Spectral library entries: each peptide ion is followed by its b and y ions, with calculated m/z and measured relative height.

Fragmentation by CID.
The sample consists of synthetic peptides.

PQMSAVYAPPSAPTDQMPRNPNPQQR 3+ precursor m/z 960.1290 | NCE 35
<peaks>
357.159; I=2 "b3"
515.228; I=2 "b5"
614.297; I=5 "b6"
683.344; I=3 "y11²⁺"
777.360; I=5 "b7"
839.908; I=3 "y14²⁺"
848.397; I=17 "b8"
918.942; I=3 "y16²⁺"
1015.995; I=100 "y18²⁺"
1051.513; I=28 "y19²⁺"
1133.045; I=42 "y20²⁺"
1182.579; I=15 "y21²⁺"
1218.098; I=6 "y22²⁺"
1261.614; I=7 "y23²⁺"
1327.134; I=10 "y24²⁺"
1365.680; I=2 "y11"
</peaks>

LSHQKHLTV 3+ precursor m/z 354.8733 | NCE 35
<peaks>
118.086; I=11 "y1"
201.123; I=13 "b2"
219.134; I=9 "y2"
332.218; I=1 "y3"
338.182; I=4 "b3"
366.201; I=4 "b6²⁺"
422.743; I=19 "b7²⁺"
431.748; I=60 "y7²⁺"
466.241; I=21 "b4"
473.267; I=94 "b8²⁺"
475.264; I=100 "y8²⁺"
725.430; I=1 "y6"
</peaks>

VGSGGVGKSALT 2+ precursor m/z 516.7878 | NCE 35
<peaks>
233.150; I=6 "y2"
244.129; I=2 "b3"
301.151; I=3 "b4"
358.172; I=5 "b5"
365.198; I=1 "b9²⁺"
391.219; I=5 "y4"
400.717; I=12 "b10²⁺"
457.241; I=100 "b6"
467.254; I=4 "y11²⁺"
576.335; I=40 "y6"
642.357; I=6 "b8"
675.404; I=8 "y7"
729.389; I=3 "b9"
732.425; I=7 "y8"
789.446; I=6 "y9"
800.426; I=33 "b10"
876.479; I=4 "y10"
913.510; I=35 "b11"
933.500; I=3 "y11"
</peaks>

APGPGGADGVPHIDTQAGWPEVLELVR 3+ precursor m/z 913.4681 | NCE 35
<peaks>
380.193; I=1 "b5"
387.271; I=2 "y3"
437.214; I=3 "b6"
477.785; I=4 "y8²⁺"
507.244; I=9 "b12²⁺"
508.251; I=2 "b7"
516.314; I=3 "y4"
563.786; I=6 "b13²⁺"
570.824; I=2 "y9²⁺"
621.299; I=12 "b14²⁺"
623.278; I=5 "b8"
629.398; I=4 "y5"
671.823; I=4 "b15²⁺"
680.300; I=4 "b9"
728.466; I=6 "y6"
735.852; I=14 "b16²⁺"
749.407; I=2 "y13²⁺"
771.371; I=28 "b17²⁺"
779.368; I=16 "b10"
799.882; I=11 "b18²⁺"
857.509; I=15 "y7"
863.462; I=1 "y15²⁺"
876.421; I=2 "b11"
892.921; I=26 "b19²⁺"
941.448; I=1 "b20²⁺"
954.562; I=100 "y8"
980.518; I=30 "y17²⁺"
1005.969; I=7 "b21²⁺"
1013.480; I=5 "b12"
1030.052; I=2 "y18²⁺"
1055.503; I=7 "b22²⁺"
1058.563; I=10 "y19²⁺"
1112.045; I=3 "b23²⁺"
1116.076; I=4 "y20²⁺"
1126.564; I=2 "b13"
1140.641; I=17 "y9"
1151.595; I=2 "y21²⁺"
1176.566; I=3 "b24²⁺"
1180.106; I=1 "y22²⁺"
1197.663; I=36 "y10"
1208.616; I=2 "y23²⁺"
1233.108; I=2 "b25²⁺"
1241.591; I=2 "b14"
1257.143; I=2 "y24²⁺"
1268.700; I=18 "y11"
1282.643; I=4 "b26²⁺"
1285.654; I=10 "y25²⁺"
1396.758; I=5 "y12"
1497.806; I=4 "y13"
1612.833; I=6 "y14"
1784.835; I=1 "b19"
</peaks>

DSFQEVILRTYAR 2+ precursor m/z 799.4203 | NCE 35
<peaks>
496.306; I=9 "y8²⁺"
510.267; I=4 "y4"
560.827; I=1 "y9²⁺"
607.236; I=4 "b5"
624.857; I=1 "y10²⁺"
698.391; I=2 "y11²⁺"
706.304; I=2 "b6"
741.907; I=100 "y12²⁺"
779.452; I=1 "y6"
1088.573; I=2 "b9"
1352.684; I=1 "b11"
1395.774; I=2 "y11"
1423.722; I=4 "b12"
</peaks>

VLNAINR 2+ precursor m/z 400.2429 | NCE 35
<peaks>
175.119; I=3 "y1"
213.160; I=30 "b2"
289.162; I=6 "y2"
294.167; I=3 "y5²⁺"
327.203; I=10 "b3"
350.709; I=4 "y6²⁺"
473.283; I=14 "y4"
511.324; I=3 "b5"
587.326; I=100 "y5"
700.410; I=4 "y6"
</peaks>

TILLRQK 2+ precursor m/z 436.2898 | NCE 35
<peaks>
147.113; I=2 "y1"
215.139; I=30 "b2"
275.171; I=1 "y2"
328.223; I=11 "b3"
329.224; I=55 "y5²⁺"
385.766; I=10 "y6²⁺"
431.272; I=9 "y3"
544.357; I=32 "y4"
597.408; I=5 "b5"
657.441; I=100 "y5"
725.467; I=6 "b6"
</peaks>

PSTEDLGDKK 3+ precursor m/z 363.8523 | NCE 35
<peaks>
138.108; I=16 "y2²⁺"
147.113; I=3 "y1"
185.092; I=2 "b2"
224.132; I=5 "y4²⁺"
275.208; I=16 "y2"
280.674; I=100 "y5²⁺"
286.140; I=10 "b3"
338.187; I=7 "y6²⁺"
390.235; I=3 "y3"
415.182; I=5 "b4"
447.256; I=30 "y4"
453.232; I=15 "y8²⁺"
472.222; I=2 "b9²⁺"
496.748; I=34 "y9²⁺"
530.209; I=63 "b5"
560.340; I=2 "y5"
643.293; I=2 "b6"
815.342; I=15 "b8"
</peaks>

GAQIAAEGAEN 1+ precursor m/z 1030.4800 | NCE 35
<peaks>
370.208; I=1 "b4"
441.246; I=3 "b5"
512.283; I=5 "b6"
519.205; I=6 "y5"
590.242; I=9 "y6"
641.325; I=25 "b7"
661.279; I=7 "y7"
698.347; I=10 "b8"
769.384; I=57 "b9"
774.363; I=5 "y8"
898.427; I=100 "b10"
902.421; I=4 "y9"
</peaks>

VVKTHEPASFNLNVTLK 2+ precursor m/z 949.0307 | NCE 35
<peaks>
361.245; I=4 "y3"
428.287; I=3 "b4"
460.313; I=3 "y4"
518.295; I=1 "y9²⁺"
565.346; I=5 "b5"
574.356; I=4 "y5"
605.814; I=4 "b11²⁺"
662.356; I=2 "b12²⁺"
666.862; I=3 "y12²⁺"
687.440; I=3 "y6"
694.388; I=39 "b6"
719.378; I=4 "b13²⁺"
735.391; I=6 "y13²⁺"
768.912; I=6 "b14²⁺"
785.915; I=12 "y14²⁺"
791.441; I=3 "b7"
801.483; I=7 "y7"
819.436; I=13 "b15²⁺"
849.962; I=33 "y15²⁺"
862.478; I=6 "b8"
875.978; I=23 "b16²⁺"
899.497; I=4 "y16²⁺"
1035.583; I=7 "y9"
1096.579; I=4 "b10"
1106.620; I=3 "y10"
1203.673; I=100 "y11"
1210.621; I=4 "b11"
1323.706; I=5 "b12"
1332.716; I=18 "y12"
1437.749; I=2 "b13"
1469.775; I=13 "y13"
1536.817; I=8 "b14"
1570.822; I=8 "y14"
1637.865; I=1 "b15"
</peaks>

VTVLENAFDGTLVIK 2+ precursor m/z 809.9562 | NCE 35
<peaks>
260.197; I=10 "y2"
300.192; I=5 "b3"
359.265; I=13 "y3"
413.276; I=6 "b4"
446.761; I=6 "y8²⁺"
472.349; I=18 "y4"
539.301; I=3 "y10²⁺"
542.318; I=19 "b5"
573.397; I=5 "y5"
603.822; I=3 "y11²⁺"
630.419; I=34 "y6"
656.361; I=10 "b6"
660.364; I=18 "y12²⁺"
709.898; I=44 "y13²⁺"
727.398; I=27 "b7"
745.445; I=49 "y7"
760.422; I=10 "y14²⁺"
874.467; I=16 "b8"
892.514; I=100 "y8"
963.551; I=49 "y9"
989.494; I=16 "b9"
1046.515; I=4 "b10"
1077.594; I=96 "y10"
1147.563; I=10 "b11"
1206.636; I=53 "y11"
1260.647; I=12 "b12"
1319.721; I=26 "y12"
1359.715; I=31 "b13"
1418.789; I=9 "y13"
1472.800; I=34 "b14"
</peaks>

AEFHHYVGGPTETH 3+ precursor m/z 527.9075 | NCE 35
<peaks>
156.077; I=5 "y1"
201.087; I=8 "b2"
257.124; I=13 "y2"
292.637; I=20 "y5²⁺"
311.640; I=5 "b5²⁺"
321.148; I=3 "y6²⁺"
349.659; I=2 "y7²⁺"
386.167; I=2 "y3"
393.172; I=32 "b6²⁺"
399.193; I=6 "y8²⁺"
442.706; I=96 "b7²⁺"
471.217; I=21 "b8²⁺"
480.725; I=3 "y9²⁺"
485.214; I=6 "b4"
487.215; I=7 "y4"
499.728; I=36 "b9²⁺"
548.254; I=2 "b10²⁺"
549.254; I=10 "y10²⁺"
584.267; I=21 "y5"
598.778; I=3 "b11²⁺"
617.784; I=16 "y11²⁺"
622.273; I=13 "b5"
641.289; I=15 "y6"
663.299; I=35 "b12²⁺"
691.318; I=43 "y12²⁺"
698.310; I=100 "y7"
713.823; I=18 "b13²⁺"
755.839; I=5 "y13²⁺"
785.337; I=16 "b6"
797.379; I=12 "y8"
884.405; I=9 "b7"
941.426; I=5 "b8"
960.442; I=4 "y9"
998.448; I=7 "b9"
1097.501; I=4 "y10"
</peaks>

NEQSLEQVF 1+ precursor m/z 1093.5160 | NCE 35
<peaks>
372.151; I=2 "b3"
459.183; I=1 "b4"
522.256; I=2 "y4"
572.267; I=4 "b5"
635.340; I=1 "y5"
701.310; I=10 "b6"
722.372; I=2 "y6"
829.369; I=18 "b7"
850.430; I=3 "y7"
928.437; I=100 "b8"
</peaks>

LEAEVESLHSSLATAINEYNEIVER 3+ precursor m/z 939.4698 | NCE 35
<peaks>
304.162; I=9 "y2"
314.171; I=2 "b3"
403.230; I=24 "y3"
443.214; I=3 "b4"
461.735; I=2 "y7²⁺"
516.314; I=17 "y4"
526.256; I=3 "y8²⁺"
542.282; I=5 "b5"
548.269; I=2 "b10²⁺"
583.278; I=11 "y9²⁺"
591.786; I=6 "b11²⁺"
639.820; I=9 "y10²⁺"
645.357; I=17 "y5"
648.328; I=7 "b12²⁺"
671.325; I=10 "b6"
675.338; I=3 "y11²⁺"
683.846; I=6 "b13²⁺"
725.862; I=37 "y12²⁺"
734.370; I=21 "b14²⁺"
758.357; I=5 "b7"
759.400; I=37 "y6"
761.381; I=100 "y13²⁺"
769.888; I=47 "b15²⁺"
817.923; I=20 "y14²⁺"
826.430; I=55 "b16²⁺"
861.439; I=13 "y15²⁺"
871.441; I=14 "b8"
883.452; I=19 "b17²⁺"
904.955; I=26 "y16²⁺"
922.463; I=80 "y7"
947.973; I=2 "b18²⁺"
973.484; I=10 "y17²⁺"
1008.500; I=9 "b9"
1029.505; I=11 "b19²⁺"
1030.026; I=24 "y18²⁺"
1051.505; I=32 "y8"
1073.542; I=13 "y19²⁺"
1086.526; I=17 "b20²⁺"
1095.532; I=10 "b10"
1138.064; I=14 "y20²⁺"
1151.048; I=25 "b21²⁺"
1165.548; I=89 "y9"
1182.564; I=9 "b11"
1187.598; I=9 "y21²⁺"
1207.590; I=68 "b22²⁺"
1252.119; I=7 "y22²⁺"
1257.124; I=45 "b23²⁺"
1278.632; I=50 "y10"
1287.638; I=11 "y23²⁺"
1295.648; I=16 "b12"
1321.645; I=26 "b24²⁺"
1349.670; I=10 "y11"
1352.159; I=4 "y24²⁺"
1366.685; I=11 "b13"
1450.717; I=7 "y12"
1467.733; I=8 "b14"
1521.754; I=5 "y13"
1538.770; I=13 "b15"
1634.838; I=1 "y14"
1651.854; I=10 "b16"
</peaks>